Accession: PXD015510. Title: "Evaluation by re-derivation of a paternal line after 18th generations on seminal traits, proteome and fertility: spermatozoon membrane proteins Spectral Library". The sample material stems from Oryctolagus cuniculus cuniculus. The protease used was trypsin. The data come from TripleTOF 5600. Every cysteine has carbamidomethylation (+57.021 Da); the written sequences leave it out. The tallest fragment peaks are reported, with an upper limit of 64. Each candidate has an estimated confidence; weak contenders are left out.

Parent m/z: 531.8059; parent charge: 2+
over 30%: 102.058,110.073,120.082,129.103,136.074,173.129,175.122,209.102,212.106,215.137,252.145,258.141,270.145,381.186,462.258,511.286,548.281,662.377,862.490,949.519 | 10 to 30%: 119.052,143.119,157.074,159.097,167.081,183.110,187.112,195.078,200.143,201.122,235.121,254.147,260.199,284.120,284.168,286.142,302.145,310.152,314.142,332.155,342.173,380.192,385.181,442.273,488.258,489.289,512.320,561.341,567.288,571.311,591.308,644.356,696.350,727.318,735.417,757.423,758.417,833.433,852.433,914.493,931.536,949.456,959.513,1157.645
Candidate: LSSITVSDLK (confidence 0.99)
Mods: none; Formula: C46H83N11O17; Theoretical neutral mass: 1061.5968 Da; Intensity explained: 27%; Backbone bonds with an ion: 5 of 9; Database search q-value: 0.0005; Protein match: Serpin domain-containing protein (A0A5F9CUK5); Observed mass: 1061.597 Da
Fragment ions:
- y1-H2O, 129.103
- y4, 462.258
- y6, 662.377
- y8, 862.490
- a2, 173.129
- b3-H2O, 270.145
- y9, 949.519
- b2, 201.122
- y2, 260.199
- b2-H2O, 183.110
- y7-NH3, 758.417
- y6-H2O, 644.356